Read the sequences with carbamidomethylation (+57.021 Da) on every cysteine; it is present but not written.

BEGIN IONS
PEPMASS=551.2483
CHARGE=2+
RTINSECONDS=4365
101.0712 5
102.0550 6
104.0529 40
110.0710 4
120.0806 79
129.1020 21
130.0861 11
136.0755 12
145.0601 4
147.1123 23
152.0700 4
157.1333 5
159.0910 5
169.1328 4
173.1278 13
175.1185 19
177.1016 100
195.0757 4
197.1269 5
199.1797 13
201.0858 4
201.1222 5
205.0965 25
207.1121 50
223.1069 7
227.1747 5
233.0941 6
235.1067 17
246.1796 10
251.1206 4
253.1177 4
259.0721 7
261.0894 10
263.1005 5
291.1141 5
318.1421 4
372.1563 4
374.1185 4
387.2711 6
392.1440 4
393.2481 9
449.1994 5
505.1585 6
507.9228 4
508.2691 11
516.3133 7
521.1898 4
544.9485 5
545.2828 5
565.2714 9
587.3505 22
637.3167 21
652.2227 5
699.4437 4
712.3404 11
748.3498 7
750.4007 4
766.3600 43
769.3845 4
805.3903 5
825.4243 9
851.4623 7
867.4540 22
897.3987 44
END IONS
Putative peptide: GFMEEDFVK
Match confidence: 99%
Other candidates: none found
Modifications: none | Calculated monoisotopic mass: 1100.4848 Da | Precursor error: -2.5 ppm | Bonds covered: 7 of 8 | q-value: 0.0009 | From protein: Serine hydroxymethyltransferase (AXG93_3384s1890, A0A176WFM8) | Protein positions: 457-465 | Observed mass: 1100.482 Da
Interpreted peaks:
102.06  imm E
104.05  imm M
120.08  imm F
129.10  y1-H2O
130.09  y1-NH3
147.11  y1
177.10  a2
205.10  b2
233.09  int ME-CO
235.11  int DF-CO
246.18  y2
261.09  int ME
263.10  int DF
374.12  int EED
392.14  int EDF
393.25  y3
449.20  y7++
505.16  int MEED
508.27  y4
521.19  int EEDF
637.32  y5
748.35  y6-H2O
766.36  y6
897.40  y7

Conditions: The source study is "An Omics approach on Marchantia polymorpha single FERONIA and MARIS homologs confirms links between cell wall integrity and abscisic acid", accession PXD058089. The sample under study is from Marchantia polymorpha. Sample conditions: run type: fraction series; material: thallus with rhizoids; pooled conditions: Tak-1, Tak-2, Mpfer-1, Mpmri-1; extract: strong cation exchange fractionation; fraction: SCX fraction 8. Protease for the digest: trypsin. For these measurements the instrument was Q Exactive Plus and fragmentation was done by HCD.